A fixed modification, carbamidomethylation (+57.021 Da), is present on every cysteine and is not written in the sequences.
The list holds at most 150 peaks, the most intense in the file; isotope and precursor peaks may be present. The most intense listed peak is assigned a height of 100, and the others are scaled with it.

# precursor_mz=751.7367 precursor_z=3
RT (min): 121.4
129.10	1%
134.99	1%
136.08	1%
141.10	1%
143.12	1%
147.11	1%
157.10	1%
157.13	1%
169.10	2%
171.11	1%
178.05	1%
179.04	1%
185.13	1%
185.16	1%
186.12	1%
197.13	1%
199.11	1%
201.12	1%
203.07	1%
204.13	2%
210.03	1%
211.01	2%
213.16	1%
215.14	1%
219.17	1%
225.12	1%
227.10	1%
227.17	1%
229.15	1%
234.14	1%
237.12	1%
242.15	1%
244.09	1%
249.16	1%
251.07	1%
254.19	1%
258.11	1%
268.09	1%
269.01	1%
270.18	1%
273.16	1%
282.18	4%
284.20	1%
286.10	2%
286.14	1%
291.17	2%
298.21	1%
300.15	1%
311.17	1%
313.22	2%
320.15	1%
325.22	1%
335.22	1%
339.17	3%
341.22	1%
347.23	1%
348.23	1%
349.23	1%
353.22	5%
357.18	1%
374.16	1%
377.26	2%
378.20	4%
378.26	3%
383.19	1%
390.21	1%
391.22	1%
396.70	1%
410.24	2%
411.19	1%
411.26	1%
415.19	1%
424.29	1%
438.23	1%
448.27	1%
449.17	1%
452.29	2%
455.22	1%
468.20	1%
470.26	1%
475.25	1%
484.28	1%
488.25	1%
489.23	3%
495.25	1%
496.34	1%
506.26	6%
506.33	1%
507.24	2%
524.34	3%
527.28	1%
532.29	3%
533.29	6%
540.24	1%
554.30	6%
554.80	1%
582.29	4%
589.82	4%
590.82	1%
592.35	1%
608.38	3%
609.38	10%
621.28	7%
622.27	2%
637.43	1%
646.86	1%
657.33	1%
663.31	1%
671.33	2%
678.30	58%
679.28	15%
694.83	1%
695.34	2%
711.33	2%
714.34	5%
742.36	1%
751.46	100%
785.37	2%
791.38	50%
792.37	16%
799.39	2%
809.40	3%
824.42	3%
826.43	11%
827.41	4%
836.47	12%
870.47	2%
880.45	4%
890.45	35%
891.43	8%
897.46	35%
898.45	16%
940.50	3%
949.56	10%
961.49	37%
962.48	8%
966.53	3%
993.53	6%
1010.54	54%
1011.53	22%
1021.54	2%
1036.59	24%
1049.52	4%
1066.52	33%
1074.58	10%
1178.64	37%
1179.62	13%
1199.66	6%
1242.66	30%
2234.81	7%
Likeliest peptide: ALGVEQ(+0.98)DLALPAIAVIGDQSSGK (fairly confident, 95%)
Formula: C98H165N25O35; Calculated monoisotopic mass: 2252.1900 Da; Precursor error: -0.8 ppm; Bonds covered: 19 of 22; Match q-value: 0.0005; Order taken from the database: A1-L2, Q6-D7, P11-A12
Peak labels:
mz,ion
129.10,y1-H2O
141.10,PA-CO internal
143.12,LG-CO internal
147.11,y1
157.10,GV internal
157.13,a2
169.10,PA internal
171.11,LG internal
185.13,b2
185.16,VI-CO internal
186.12,y2-H2O
204.13,y2
213.16,VI internal
242.15,b3
244.09,DQ internal
270.18,LGV internal
273.16,y3-H2O
282.18,ALP internal
284.20,IAV internal
286.14,GVE internal
291.17,y3
298.21,LAL internal
300.15,DLA internal
313.22,a4
341.22,b4
353.22,ALPA internal
378.20,y4
452.29,PAIAV internal
470.26,b5
488.25,y5-H2O
489.23,y5-NH3
506.26,y5
582.29,b6-NH3
621.28,y6
678.30,y7
714.34,b7
791.38,y8
809.40,b8-H2O
827.41,b8
880.45,b9-H2O
890.45,y9
898.45,b9
961.49,y10
993.53,b10-H2O
1011.53,b10
1074.58,y11
1179.62,b12
1242.66,y13

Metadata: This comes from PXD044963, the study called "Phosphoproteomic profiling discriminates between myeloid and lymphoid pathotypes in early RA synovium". Source organism: Homo sapiens. Experimental condition: material: synovial tissue biopsy; clinical group: rheumatoid arthritis, lymphoid pathotype; treatment: none (treatment-naive); extract: total proteome. Digestion of the proteins employed trypsin. Instrument: Q Exactive.